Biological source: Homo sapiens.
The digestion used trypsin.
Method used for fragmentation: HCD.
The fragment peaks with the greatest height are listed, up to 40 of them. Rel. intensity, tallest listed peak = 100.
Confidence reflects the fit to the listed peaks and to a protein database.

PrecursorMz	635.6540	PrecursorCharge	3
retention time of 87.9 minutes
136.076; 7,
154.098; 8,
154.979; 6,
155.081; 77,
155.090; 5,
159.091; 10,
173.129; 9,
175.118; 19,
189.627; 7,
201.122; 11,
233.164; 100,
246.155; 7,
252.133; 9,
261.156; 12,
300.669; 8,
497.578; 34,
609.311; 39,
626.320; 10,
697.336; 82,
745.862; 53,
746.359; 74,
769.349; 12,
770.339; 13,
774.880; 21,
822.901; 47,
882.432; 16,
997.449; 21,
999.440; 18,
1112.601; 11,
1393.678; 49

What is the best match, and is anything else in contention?
FIPGPPGNKDLC[Carbamidomethyl]FTWR - 99%

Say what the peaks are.
internal PG at 155.081 | imm(W) at 159.091 | y1+ at 175.118 | a2+ at 233.164 | internal PGP at 252.133 | b2+ at 261.156 | y4+ at 609.311 | y11++ at 697.336 | y12++ at 745.862 | y12++ isotope at 746.359 | y5+ at 769.349 | y14++ at 822.901 | y6+ at 882.432 | y7+ at 997.449 | y11+ at 1393.678

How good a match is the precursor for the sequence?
-0.1 ppm, based on a calculated m/z of 635.6541.

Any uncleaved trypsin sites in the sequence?
Number missed: 1, directly after K9.

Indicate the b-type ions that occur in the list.
b2.

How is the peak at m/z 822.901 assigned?
The ion y14++ accounts for m/z 822.901: the last 14 residues (PGPPGNKDLCFTWR), charge 2+.